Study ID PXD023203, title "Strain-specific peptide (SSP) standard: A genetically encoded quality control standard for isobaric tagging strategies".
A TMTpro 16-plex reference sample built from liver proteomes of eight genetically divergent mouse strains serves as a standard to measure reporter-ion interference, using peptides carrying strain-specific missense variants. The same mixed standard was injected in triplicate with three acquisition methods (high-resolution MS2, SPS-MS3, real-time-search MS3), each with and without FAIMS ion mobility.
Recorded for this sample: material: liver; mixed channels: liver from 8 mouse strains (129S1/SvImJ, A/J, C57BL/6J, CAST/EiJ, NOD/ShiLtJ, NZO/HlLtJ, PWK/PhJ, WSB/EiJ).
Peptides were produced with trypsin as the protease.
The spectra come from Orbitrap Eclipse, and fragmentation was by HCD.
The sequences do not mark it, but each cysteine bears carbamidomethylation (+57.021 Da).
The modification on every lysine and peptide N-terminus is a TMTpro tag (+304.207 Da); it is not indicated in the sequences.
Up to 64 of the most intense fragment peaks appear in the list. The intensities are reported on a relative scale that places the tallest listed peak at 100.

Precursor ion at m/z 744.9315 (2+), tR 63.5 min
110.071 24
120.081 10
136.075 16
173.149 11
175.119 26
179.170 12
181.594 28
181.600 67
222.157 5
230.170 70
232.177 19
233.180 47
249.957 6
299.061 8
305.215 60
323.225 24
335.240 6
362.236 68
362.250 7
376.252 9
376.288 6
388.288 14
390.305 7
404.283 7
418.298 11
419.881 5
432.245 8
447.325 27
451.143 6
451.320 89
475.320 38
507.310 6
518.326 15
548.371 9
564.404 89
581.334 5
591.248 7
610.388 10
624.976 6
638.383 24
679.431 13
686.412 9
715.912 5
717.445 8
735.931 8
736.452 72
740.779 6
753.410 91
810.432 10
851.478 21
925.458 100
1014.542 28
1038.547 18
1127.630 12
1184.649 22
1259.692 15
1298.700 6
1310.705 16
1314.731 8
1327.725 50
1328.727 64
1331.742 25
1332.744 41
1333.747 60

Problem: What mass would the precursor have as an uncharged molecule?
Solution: In daltons, 1487.848, from (m/z − 1.00728) × 2.

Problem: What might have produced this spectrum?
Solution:
1. GIYDGDLK (0.99)

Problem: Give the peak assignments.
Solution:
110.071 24 unassigned
120.081 10 unassigned
136.075 16 imm Y
173.149 11 unassigned
175.119 26 unassigned
179.170 12 unassigned
181.594 28 unassigned
181.600 67 unassigned
222.157 5 unassigned
230.170 70 unassigned
232.177 19 unassigned
233.180 47 unassigned
249.957 6 unassigned
299.061 8 unassigned
305.215 60 cleaved tag
323.225 24 unassigned
335.240 6 unassigned
362.236 68 b(1)+
362.250 7 unassigned
376.252 9 unassigned
376.288 6 unassigned
388.288 14 unassigned
390.305 7 unassigned
404.283 7 unassigned
418.298 11 unassigned
419.881 5 unassigned
432.245 8 unassigned
447.325 27 a(2)+
451.143 6 internal YDGD
451.320 89 y(1)+
475.320 38 b(2)+
507.310 6 unassigned
518.326 15 unassigned
548.371 9 unassigned
564.404 89 y(2)+
581.334 5 unassigned
591.248 7 unassigned
610.388 10 a(3)+
624.976 6 unassigned
638.383 24 b(3)+
679.431 13 y(3)+
686.412 9 unassigned
715.912 5 unassigned
717.445 8 unassigned
735.931 8 p-H2O++
736.452 72 y(4)+
740.779 6 unassigned
753.410 91 b(4)+
810.432 10 b(5)+
851.478 21 y(5)+
925.458 100 b(6)+
1014.542 28 y(6)+
1038.547 18 b(7)+
1127.630 12 y(7)+
1184.649 22 unassigned
1259.692 15 unassigned
1298.700 6 unassigned
1310.705 16 unassigned
1314.731 8 unassigned
1327.725 50 unassigned
1328.727 64 unassigned
1331.742 25 unassigned
1332.744 41 unassigned
1333.747 60 unassigned

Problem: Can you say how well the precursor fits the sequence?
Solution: Calculated m/z: 744.9313; error: +0.2 ppm.

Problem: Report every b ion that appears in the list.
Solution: b1, b2, b3, b4, b5, b6 and b7.